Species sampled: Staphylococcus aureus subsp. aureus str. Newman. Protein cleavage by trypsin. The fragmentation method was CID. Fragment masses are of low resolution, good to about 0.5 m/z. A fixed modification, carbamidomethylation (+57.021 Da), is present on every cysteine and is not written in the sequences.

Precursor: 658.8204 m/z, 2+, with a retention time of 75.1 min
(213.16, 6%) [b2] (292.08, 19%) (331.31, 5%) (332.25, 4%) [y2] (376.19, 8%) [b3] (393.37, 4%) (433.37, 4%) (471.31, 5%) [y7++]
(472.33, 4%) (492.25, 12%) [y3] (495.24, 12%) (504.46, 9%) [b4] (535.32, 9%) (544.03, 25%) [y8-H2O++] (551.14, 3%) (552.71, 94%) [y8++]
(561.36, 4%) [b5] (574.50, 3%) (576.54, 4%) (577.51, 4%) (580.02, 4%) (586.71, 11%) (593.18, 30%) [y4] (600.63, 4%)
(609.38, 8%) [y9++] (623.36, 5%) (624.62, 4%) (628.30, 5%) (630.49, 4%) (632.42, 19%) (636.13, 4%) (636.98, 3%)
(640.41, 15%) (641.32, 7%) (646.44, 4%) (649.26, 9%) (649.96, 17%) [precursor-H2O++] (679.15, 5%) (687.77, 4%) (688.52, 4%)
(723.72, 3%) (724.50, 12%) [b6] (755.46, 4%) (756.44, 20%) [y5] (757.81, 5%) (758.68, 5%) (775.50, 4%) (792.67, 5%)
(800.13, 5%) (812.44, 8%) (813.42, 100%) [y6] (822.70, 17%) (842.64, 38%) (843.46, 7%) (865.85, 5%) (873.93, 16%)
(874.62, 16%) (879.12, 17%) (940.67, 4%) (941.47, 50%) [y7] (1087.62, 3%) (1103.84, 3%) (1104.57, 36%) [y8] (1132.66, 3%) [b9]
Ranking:
1) VLYQGYTCFR[Label:13C(6)15N(4)]: 99%
Chemical formula: C54[13C]6H87N11[15N]4O16S; Theoretical neutral mass: 1315.6259 Da; Intensity explained: 56%; Cleavages seen: 9 of 9; Protein: Monooxygenase family protein (NWMN_2206, A0A0H3KID8); Precursor neutral mass: 1315.626 Da; Order not shown by the fragments: none